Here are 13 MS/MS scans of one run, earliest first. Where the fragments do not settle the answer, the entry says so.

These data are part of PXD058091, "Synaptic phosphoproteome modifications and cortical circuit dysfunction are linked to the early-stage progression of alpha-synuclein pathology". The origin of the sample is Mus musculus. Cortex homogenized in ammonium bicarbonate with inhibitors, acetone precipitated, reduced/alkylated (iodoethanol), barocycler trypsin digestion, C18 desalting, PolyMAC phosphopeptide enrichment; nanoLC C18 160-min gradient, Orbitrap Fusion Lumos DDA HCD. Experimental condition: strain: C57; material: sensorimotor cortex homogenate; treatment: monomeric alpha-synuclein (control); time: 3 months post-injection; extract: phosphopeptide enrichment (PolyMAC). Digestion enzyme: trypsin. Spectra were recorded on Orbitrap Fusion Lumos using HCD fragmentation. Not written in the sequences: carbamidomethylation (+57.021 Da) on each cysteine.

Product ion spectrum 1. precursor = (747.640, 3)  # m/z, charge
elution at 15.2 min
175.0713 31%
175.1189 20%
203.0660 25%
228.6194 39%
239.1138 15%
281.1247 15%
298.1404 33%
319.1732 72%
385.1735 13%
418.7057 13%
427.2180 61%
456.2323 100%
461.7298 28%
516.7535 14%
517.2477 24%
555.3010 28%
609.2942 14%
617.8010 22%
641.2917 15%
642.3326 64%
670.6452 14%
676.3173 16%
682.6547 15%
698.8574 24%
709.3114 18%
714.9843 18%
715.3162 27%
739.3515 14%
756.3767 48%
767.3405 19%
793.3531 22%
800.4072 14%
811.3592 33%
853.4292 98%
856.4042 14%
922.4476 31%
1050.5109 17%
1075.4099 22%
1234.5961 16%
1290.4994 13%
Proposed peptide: DSLSTHTS[+79.9663]PSQS[+79.9663]PNSVHGSR (0.75) / DSLSTHT[+79.9663]SPSQS[+79.9663]PNSVHGSR (0.10) / DSLS[+79.9663]THTSPSQS[+79.9663]PNSVHGSR (0.10)
From protein: Rabenosyn-5 (Rbsn, Q80Y56)
Taxon: Mus musculus
Ions assigned (best match):
  175.07 a2
  175.12 y1
  203.07 b2
  228.62 y4++
  239.11 internal TH
  298.14 b3-H2O
  319.17 y3
  385.17 b4-H2O
  418.71 y8-NH3++
  427.22 y8++
  456.23 y4
  461.73 y9-H3PO4++
  555.30 y5
  617.80 y12-H3PO4++
  641.29 b6
  642.33 y6
  714.98 precursor-H3PO4+++
  715.32 precursor-H3PO4+++ isotope
  739.35 y7-NH3
  756.38 y7
  811.36 b8-H3PO4
  853.43 y8
  922.45 y9-H3PO4
  1050.51 y10-H3PO4
  1075.41 b10-H2O
  1234.60 y12-H3PO4
  1290.50 b12-H3PO4

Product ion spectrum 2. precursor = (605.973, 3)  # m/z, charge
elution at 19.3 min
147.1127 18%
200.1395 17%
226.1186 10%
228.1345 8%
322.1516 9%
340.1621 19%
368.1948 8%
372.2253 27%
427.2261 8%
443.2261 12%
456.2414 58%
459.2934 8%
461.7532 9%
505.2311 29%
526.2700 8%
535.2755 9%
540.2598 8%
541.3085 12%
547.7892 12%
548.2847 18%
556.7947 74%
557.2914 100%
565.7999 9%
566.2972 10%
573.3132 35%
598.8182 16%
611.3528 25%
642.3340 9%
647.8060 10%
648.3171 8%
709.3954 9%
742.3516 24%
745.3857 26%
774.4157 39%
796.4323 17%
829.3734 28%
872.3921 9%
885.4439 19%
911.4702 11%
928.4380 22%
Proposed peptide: RLPSSPASPS[+79.9663]PKGTPEK (0.55) / RLPSSPASPSPKGT[+79.9663]PEK (0.35)
From protein: Band 4.1-like protein 1 (Epb41l1, Q9Z2H5)
Taxon: Mus musculus
Ions assigned (best match):
  147.11 y1
  456.24 y4-H2O
  461.75 y9-H3PO4++
  541.31 b5
  573.31 precursor-H3PO4+++
  642.33 y6-NH3
  709.40 b7
  796.43 b8

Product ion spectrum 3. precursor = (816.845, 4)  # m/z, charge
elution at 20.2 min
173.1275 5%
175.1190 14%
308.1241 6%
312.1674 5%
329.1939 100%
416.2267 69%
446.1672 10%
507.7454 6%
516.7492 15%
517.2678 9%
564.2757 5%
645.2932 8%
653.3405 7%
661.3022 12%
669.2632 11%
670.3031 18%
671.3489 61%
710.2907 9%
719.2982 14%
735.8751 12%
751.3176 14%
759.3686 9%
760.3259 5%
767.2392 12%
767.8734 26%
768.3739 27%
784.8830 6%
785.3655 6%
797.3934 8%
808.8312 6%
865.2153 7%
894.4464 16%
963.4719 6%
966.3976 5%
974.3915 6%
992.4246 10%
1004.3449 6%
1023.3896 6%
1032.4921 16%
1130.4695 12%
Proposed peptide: LSLQHTQQNADGQEDGES[+79.9663]ERNSDGSGDPGR (0.30) / LSLQHTQQNADGQEDGESERNS[+79.9663]DGSGDPGR (0.30) / other (0.40)
Ions assigned (best match):
  173.13 a2
  175.12 y1
  312.17 y3-NH3
  329.19 y3
  645.29 y7
  751.32 y15-H3PO4++
  760.33 y8
  808.83 y16-H3PO4++
  1023.39 y20-H3PO4++

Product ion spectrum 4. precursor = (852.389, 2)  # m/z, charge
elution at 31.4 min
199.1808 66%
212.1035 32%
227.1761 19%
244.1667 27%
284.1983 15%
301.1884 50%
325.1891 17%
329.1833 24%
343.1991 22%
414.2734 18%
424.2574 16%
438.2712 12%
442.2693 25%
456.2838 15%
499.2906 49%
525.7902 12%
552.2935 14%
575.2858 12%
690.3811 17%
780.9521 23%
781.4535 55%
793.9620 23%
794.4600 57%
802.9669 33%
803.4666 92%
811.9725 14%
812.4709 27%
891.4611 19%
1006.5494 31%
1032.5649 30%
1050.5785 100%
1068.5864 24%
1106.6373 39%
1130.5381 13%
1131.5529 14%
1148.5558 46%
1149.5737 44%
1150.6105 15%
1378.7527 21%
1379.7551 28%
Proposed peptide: AQS[+79.9663]PSYVTSTGVSPSR (0.20) / AQSPSY[+79.9663]VTSTGVSPSR (0.20) / AQSPS[+79.9663]YVTSTGVSPSR (0.15) / other (0.45)
Ions assigned (best match):
  891.46 y9

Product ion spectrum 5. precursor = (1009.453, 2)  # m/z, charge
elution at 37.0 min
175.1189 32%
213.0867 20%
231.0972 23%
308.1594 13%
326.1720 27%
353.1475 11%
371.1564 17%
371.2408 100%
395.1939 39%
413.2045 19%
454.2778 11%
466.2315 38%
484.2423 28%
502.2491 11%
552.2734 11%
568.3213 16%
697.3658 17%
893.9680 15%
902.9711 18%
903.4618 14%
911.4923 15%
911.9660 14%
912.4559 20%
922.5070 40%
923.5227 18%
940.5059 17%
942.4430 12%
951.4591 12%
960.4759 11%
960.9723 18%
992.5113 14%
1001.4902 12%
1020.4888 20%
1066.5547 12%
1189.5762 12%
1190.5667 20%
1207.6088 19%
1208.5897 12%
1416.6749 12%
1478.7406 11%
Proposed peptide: ETISAIDTS[+79.9663]PKENT[+79.9663]PVR (0.95)
From protein: Protein shisa-6 (Shisa6, Q3UH99)
Taxon: Mus musculus
Residues whose order the peaks leave open: E1-T2, I3-A5, I6-S9, P10-T14, P15-V16
Ions assigned:
  175.12 y1
  213.09 b2-H2O
  231.10 b2
  326.17 b3-H2O
  371.24 y3
  413.20 b4-H2O
  454.28 y4-H3PO4
  484.24 b5-H2O
  502.25 b5
  568.32 y5-H3PO4
  697.37 y6-H3PO4
  922.51 y8-H3PO4
  1020.49 y8
  1190.57 y10-H3PO4

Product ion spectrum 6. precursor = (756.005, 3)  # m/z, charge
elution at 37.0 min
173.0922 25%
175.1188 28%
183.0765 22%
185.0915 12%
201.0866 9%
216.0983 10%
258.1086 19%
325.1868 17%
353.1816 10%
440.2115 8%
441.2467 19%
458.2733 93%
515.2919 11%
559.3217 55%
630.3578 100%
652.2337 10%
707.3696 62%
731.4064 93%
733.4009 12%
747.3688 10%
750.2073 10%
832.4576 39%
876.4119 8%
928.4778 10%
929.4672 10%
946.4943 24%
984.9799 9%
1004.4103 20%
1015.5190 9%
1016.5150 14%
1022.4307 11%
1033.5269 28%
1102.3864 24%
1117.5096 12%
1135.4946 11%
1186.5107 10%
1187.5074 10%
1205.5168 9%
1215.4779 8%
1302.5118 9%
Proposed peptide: EAGLS[+79.9663]QSHDDLSNTTATPSVR (0.55) / EAGLSQS[+79.9663]HDDLSNTTATPSVR (0.45)
Ions assigned (best match):
  173.09 a2
  175.12 y1
  183.08 b2-H2O
  185.09 internal PS
  201.09 b2
  216.10 internal QS
  258.11 b3
  353.18 b4-H2O
  440.21 b5-H3PO4
  441.25 y4-NH3
  458.27 y4
  559.32 y5
  630.36 y6
  731.41 y7
  832.46 y8
  928.48 y9-H2O
  929.47 y9-NH3
  946.49 y9
  1015.52 y10-H2O
  1033.53 y10
  1102.39 b10-H2O
  1135.49 b11-H3PO4
  1215.48 b11-H2O
  1302.51 b12-H2O

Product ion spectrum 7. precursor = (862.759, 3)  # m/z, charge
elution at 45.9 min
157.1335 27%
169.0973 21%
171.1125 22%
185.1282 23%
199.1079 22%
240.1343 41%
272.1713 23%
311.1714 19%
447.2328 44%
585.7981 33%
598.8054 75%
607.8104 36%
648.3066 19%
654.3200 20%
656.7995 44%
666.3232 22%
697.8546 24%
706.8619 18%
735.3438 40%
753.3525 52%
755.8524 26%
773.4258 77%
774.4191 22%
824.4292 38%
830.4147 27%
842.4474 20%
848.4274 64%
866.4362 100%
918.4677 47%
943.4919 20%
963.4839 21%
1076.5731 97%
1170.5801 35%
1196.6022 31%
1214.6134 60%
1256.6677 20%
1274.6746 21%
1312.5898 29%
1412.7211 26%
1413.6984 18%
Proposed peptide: ALEQSHSLPLPTPSSTS[+79.9663]PTKGNTR (0.90)
From protein: Guanine nucleotide exchange factor DBS (Mcf2l, Q64096)
Taxon: Mus musculus
Residues whose order the peaks leave open: A1-L2, E3-H6, P11-T12, P13-S17, P18-K20, G21-R24
Ions assigned:
  157.13 a2
  171.11 internal PT-CO
  185.13 b2
  199.11 internal PT
  447.23 y4
  607.81 y12-H3PO4++
  648.31 b6-H2O
  656.80 y12++
  666.32 b6
  706.86 y14-H3PO4++
  735.34 b7-H2O
  753.35 b7
  755.85 y14++
  773.43 y7
  842.45 y8-H3PO4
  848.43 b8-H2O
  866.44 b8
  943.49 y9-H3PO4
  963.48 b9
  1076.57 b10
  1214.61 y12-H3PO4
  1256.67 b12-H2O
  1274.67 b12
  1312.59 y12
  1412.72 y14-H3PO4

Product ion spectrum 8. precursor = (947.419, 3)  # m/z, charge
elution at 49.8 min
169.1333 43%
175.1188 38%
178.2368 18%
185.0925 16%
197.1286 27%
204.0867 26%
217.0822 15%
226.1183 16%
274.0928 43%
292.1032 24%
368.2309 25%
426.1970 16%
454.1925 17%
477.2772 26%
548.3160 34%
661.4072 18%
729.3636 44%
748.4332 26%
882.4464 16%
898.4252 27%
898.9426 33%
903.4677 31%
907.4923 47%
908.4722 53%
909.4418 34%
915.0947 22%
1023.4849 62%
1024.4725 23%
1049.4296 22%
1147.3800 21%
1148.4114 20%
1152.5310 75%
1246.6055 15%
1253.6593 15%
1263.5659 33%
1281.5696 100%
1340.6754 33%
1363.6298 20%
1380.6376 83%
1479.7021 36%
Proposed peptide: KGS[+79.9663]ISSTQDT[+79.9663]PVVVEEDCSLASSKR (0.20) / KGSIS[+79.9663]STQDT[+79.9663]PVVVEEDCSLASSKR (0.20) / KGSISS[+79.9663]TQDT[+79.9663]PVVVEEDCSLASSKR (0.15) / KGSISST[+79.9663]QDT[+79.9663]PVVVEEDCSLASSKR (0.10) / other (0.35)
Ions assigned (best match):
  169.13 internal PV-CO
  175.12 y1
  197.13 internal PV
  368.23 b4-H3PO4
  477.28 y4
  548.32 y5
  661.41 y6
  748.43 y7
  908.47 y8
  1023.48 y9
  1152.53 y10
  1263.57 b12-H3PO4
  1281.57 y11
  1363.63 y12-NH3
  1380.64 y12
  1479.70 y13

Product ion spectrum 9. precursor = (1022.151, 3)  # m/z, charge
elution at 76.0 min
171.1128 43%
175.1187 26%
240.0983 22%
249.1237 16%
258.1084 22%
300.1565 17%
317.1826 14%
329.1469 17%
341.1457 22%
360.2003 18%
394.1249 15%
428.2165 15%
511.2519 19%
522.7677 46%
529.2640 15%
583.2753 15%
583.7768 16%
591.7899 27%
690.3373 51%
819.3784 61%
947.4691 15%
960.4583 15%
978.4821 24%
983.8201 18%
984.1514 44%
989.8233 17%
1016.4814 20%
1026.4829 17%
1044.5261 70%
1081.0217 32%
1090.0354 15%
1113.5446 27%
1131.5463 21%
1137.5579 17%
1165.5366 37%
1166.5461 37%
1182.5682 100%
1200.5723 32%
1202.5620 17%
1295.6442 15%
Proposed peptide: VAEQTFIKDDYLETLSS[+79.9663]PKECGLGQR (0.70) / VAEQTFIKDDYLETLS[+79.9663]SPKECGLGQR (0.20) / other (0.10)
From protein: SH3-containing GRB2-like protein 3-interacting protein 1 (Sgip1, Q8VD37)
Taxon: Mus musculus
Ions assigned (best match):
  171.11 b2
  175.12 y1
  240.10 internal EQ-H2O
  249.12 internal TF
  258.11 internal EQ
  300.16 b3
  329.15 internal AEQ
  360.20 y3
  394.12 internal DDY
  428.22 b4
  511.25 b5-H2O
  522.77 y9++
  529.26 b5
  690.34 y6
  819.38 y7
  947.47 y8
  1016.48 precursor-NH3+++
  1044.53 y9
  1113.54 y10-H3PO4
  1200.57 y11-H3PO4

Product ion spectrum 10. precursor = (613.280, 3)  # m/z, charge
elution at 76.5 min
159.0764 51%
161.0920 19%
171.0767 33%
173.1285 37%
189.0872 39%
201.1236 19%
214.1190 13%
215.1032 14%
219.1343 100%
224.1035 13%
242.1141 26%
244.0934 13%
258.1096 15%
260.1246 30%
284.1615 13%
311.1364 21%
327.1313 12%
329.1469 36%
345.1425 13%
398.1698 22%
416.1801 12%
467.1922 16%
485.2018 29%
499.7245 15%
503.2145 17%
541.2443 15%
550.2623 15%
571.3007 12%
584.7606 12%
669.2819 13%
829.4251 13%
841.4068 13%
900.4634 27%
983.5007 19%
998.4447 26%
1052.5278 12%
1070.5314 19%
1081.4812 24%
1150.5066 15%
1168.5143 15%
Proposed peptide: SATSSSPGS[+79.9663]PIHSLETSL (0.25) / SATSSSPGS[+79.9663]PLHSLETSL (0.25) / SATSSSPGSPIHS[+79.9663]LETSL (0.05) / other (0.45)
Ions assigned (best match):
  159.08 b2
  201.12 y2-H2O
  219.13 y2
  242.11 b3-H2O
  260.12 b3
  329.15 b4-H2O
  416.18 b5-H2O
  503.21 b6-H2O

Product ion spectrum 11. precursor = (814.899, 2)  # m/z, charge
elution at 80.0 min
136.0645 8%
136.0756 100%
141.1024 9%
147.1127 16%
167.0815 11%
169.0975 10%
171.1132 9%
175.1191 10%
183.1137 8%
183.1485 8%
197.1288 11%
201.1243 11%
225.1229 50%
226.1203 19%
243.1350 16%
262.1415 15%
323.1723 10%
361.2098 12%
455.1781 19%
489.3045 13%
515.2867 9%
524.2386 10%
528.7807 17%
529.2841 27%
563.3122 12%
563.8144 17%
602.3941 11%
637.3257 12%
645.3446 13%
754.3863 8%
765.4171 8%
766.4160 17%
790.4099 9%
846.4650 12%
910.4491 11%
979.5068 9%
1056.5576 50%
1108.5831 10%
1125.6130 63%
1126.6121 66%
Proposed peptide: [+42.0106]-SLYPS[+79.9663]LEDLKVDK (0.99)
From protein: Syntenin-1 (Sdcbp, O08992)
Taxon: Mus musculus
Residues whose order the peaks leave open: S1-L2, Y3-L6, E7-D8
Ions assigned:
  136.08 imm(Y)
  147.11 y1
  225.12 b2-H2O
  243.14 b2
  262.14 y2
  361.21 y3
  489.30 y4
  563.31 y10-H3PO4++
  602.39 y5
  846.47 y7
  1125.61 y10-H3PO4
  1126.61 y10-H3PO4 isotope

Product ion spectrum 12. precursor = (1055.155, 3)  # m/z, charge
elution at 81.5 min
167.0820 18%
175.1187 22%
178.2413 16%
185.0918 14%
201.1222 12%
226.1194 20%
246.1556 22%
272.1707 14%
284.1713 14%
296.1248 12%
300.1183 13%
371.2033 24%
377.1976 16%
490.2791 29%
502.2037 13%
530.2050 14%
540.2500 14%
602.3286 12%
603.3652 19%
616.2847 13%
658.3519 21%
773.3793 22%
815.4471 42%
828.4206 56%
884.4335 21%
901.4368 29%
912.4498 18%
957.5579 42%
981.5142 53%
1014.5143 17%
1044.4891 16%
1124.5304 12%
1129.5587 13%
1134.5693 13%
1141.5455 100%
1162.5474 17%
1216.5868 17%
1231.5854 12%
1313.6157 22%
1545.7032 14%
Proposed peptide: ATTPQLTDVSEDLDQQS[+79.9663]LPSEPEEALNR (0.25) / ATT[+79.9663]PQLTDVSEDLDQQSLPSEPEEALNR (0.20) / AT[+79.9663]TPQLTDVSEDLDQQSLPSEPEEALNR (0.05) / other (0.50)
Ions assigned (best match):
  175.12 y1
  602.33 y5
  828.42 b8
  1014.51 b10
  1044.49 y9
  1124.53 y10-NH3
  1141.55 y10

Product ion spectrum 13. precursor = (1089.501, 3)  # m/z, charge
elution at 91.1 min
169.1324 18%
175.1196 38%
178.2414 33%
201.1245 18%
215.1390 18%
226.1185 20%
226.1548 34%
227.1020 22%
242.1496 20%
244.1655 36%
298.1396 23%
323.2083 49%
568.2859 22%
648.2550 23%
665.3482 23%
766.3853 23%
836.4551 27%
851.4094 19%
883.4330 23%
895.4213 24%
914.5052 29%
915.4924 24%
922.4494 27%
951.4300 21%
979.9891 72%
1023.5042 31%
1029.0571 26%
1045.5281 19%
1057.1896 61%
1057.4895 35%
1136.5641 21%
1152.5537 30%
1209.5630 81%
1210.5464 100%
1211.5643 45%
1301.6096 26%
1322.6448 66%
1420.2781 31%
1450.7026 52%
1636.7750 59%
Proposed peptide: SRS[+79.9663]PGTPAGEGSGSPPKWQIGEQEFEALMR (0.50) / S[+79.9663]RSPGTPAGEGSGSPPKWQIGEQEFEALMR (0.25) / SRSPGT[+79.9663]PAGEGSGSPPKWQIGEQEFEALMR (0.10)
From protein: Alpha-adducin (Add1, Q9QYC0)
Taxon: Mus musculus
Ions assigned (best match):
  175.12 y1
  226.12 internal PAG
  226.15 internal PK
  242.15 internal QI
  323.21 internal PPK
  568.29 b6-H3PO4
  648.26 b6-H2O
  665.35 b7-H3PO4
  766.39 y6
  895.42 y7
  922.45 b10-H3PO4
  979.99 y16++
  1023.50 y8
  1152.55 y9
  1209.56 y10
  1210.55 b14-H3PO4
  1322.64 y11
  1450.70 y12
  1636.78 y13